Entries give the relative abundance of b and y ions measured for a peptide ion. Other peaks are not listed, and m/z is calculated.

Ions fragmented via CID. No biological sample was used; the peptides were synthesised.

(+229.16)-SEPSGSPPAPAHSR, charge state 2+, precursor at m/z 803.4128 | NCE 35
- (262.151 10) = y2
- (317.202 110) = b1
- (399.210 30) = y3
- (416.725 40) = y8^2
- (446.245 570) = b2
- (543.298 20) = b3
- (567.300 210) = y5
- (580.794 20) = y12^2
- (630.330 70) = b4
- (638.337 30) = y6
- (672.841 60) = b12^2
- (687.351 100) = b5
- (716.357 70) = b13^2
- (735.390 80) = y7
- (774.383 460) = b6
- (832.442 610) = y8
- (871.436 20) = b7
- (919.474 50) = y9
- (968.489 20) = b8
- (976.496 90) = y10
- (1039.526 190) = b9
- (1063.528 40) = y11
- (1160.581 1000) = y12
- (1207.616 60) = b11
- (1289.623 60) = y13
- (1344.675 20) = b12
- (1431.707 50) = b13

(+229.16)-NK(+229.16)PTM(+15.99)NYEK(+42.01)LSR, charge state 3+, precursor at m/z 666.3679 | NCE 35
- (188.121 10) = y3^2
- (262.151 60) = y2
- (273.174 40) = y4^2
- (337.695 720) = y5^2
- (344.213 260) = b1
- (351.239 1000) = b2^2
- (375.235 120) = y3
- (399.766 60) = b3^2
- (419.227 20) = y6^2
- (450.289 400) = b4^2
- (476.248 20) = y7^2
- (523.807 140) = b5^2
- (545.341 730) = y4
- (549.766 40) = y8^2
- (580.829 290) = b6^2
- (600.290 40) = y9^2
- (648.816 400) = y10^2
- (674.383 230) = y5
- (701.471 230) = b2
- (726.881 640) = b8^2
- (798.524 20) = b3
- (811.934 640) = b9^2
- (827.445 300) = y11^2
- (837.446 310) = y6
- (868.476 370) = b10^2
- (899.571 70) = b4
- (911.992 390) = b11^2
- (951.489 260) = y7
- (1046.607 10) = b5
- (1098.525 60) = y8
- (1199.573 20) = y9
- (1296.625 210) = y10

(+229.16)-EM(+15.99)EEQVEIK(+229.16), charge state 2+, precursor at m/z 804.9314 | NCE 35
- (376.276 1000) = y1
- (489.360 1000) = y2
- (618.402 667) = y3
- (764.333 1000) = b4
- (974.572 667) = y6
- (991.460 333) = b6
- (1120.503 1000) = b7
- (1233.587 667) = b8

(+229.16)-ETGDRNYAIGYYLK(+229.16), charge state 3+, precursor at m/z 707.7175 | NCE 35
- (326.715 30) = y3^2
- (359.213 110) = b1
- (376.276 490) = y1
- (394.709 70) = b5^2
- (436.758 10) = y5^2
- (451.730 110) = b6^2
- (460.260 90) = b2
- (489.360 460) = y2
- (493.300 30) = y6^2
- (517.282 40) = b3
- (528.818 40) = y7^2
- (533.262 150) = b7^2
- (568.780 410) = b8^2
- (610.350 40) = y8^2
- (625.322 340) = b9^2
- (632.309 580) = b4
- (652.423 450) = y3
- (653.833 410) = b10^2
- (667.371 140) = y9^2
- (735.365 450) = b11^2
- (745.422 1000) = y10^2
- (788.410 30) = b5
- (802.935 130) = y11^2
- (815.486 190) = y4
- (816.896 590) = b12^2
- (831.446 100) = y12^2
- (872.508 780) = y5
- (873.438 670) = b13^2
- (881.970 480) = y13^2
- (902.453 30) = b6
- (985.592 400) = y6
- (1056.629 80) = y7
- (1065.516 20) = b7
- (1136.553 70) = b8
- (1219.692 60) = y8
- (1249.637 40) = b9
- (1306.659 40) = b10
- (1333.735 90) = y9
- (1469.722 30) = b11
- (1632.786 20) = b12
- (1745.870 10) = b13

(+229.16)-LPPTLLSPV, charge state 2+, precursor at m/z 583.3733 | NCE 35
- (215.139 460) = y2
- (302.171 120) = y3
- (343.254 30) = b1
- (415.255 20) = y4
- (528.339 10) = y5
- (638.407 10) = b4
- (751.492 50) = b5
- (823.492 30) = y8
- (864.576 210) = b6
- (951.608 1000) = b7

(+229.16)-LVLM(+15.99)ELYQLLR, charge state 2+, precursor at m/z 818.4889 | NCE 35
- (288.203 71) = y2
- (343.254 976) = b1
- (401.287 190) = y3
- (442.323 1000) = b2
- (529.346 143) = y4
- (541.289 24) = y8^2
- (555.407 762) = b3
- (647.365 48) = y10^2
- (692.409 310) = y5
- (702.442 190) = b4
- (805.493 476) = y6
- (831.485 381) = b5
- (934.536 333) = y7
- (944.569 428) = b6
- (1081.571 214) = y8
- (1107.632 190) = b7
- (1194.655 405) = y9
- (1235.691 190) = b8
- (1293.724 428) = y10
- (1348.775 143) = b9
- (1461.859 167) = b10